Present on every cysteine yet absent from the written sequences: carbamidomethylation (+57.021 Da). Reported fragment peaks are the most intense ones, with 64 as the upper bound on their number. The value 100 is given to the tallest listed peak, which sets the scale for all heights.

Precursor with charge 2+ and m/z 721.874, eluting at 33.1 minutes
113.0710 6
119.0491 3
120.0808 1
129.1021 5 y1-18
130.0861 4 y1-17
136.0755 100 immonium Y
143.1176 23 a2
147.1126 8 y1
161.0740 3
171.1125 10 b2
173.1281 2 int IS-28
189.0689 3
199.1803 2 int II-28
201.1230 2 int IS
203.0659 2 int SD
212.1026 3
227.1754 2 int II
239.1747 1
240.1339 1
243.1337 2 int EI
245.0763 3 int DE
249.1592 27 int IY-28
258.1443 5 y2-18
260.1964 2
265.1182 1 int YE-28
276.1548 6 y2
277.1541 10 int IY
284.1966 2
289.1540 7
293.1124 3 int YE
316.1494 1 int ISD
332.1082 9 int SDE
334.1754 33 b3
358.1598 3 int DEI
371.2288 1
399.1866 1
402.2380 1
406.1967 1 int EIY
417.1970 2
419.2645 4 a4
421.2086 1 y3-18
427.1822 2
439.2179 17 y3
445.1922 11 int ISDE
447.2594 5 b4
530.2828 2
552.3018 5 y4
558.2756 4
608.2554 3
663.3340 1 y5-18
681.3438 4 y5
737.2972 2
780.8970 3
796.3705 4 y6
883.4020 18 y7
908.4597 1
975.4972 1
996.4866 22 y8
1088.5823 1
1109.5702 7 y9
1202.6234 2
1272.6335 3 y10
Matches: {"GIYIISDEIYEK": "99%"}
Elemental formula: C67H103N13O22 | Cleavages seen: 10 of 11 | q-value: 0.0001 | Taxon: Acetivibrio thermocellus | Precursor neutral mass: 1441.733 Da

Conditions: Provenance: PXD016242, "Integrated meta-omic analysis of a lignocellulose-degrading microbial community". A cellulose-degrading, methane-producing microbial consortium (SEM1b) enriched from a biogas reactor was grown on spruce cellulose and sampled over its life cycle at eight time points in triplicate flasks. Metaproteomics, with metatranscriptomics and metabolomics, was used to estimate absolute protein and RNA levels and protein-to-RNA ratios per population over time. Conditions of this sample: organism: SEM1b microbial consortium (Ruminiclostridium thermocellum, Coprothermobacter proteolyticus, Methanothermobacter thermautotrophicus and others); material: cells from culture; medium: spruce cellulose medium; time: 13 h. The peptides come from proteins digested with trypsin. Acquired on Q Exactive with HCD.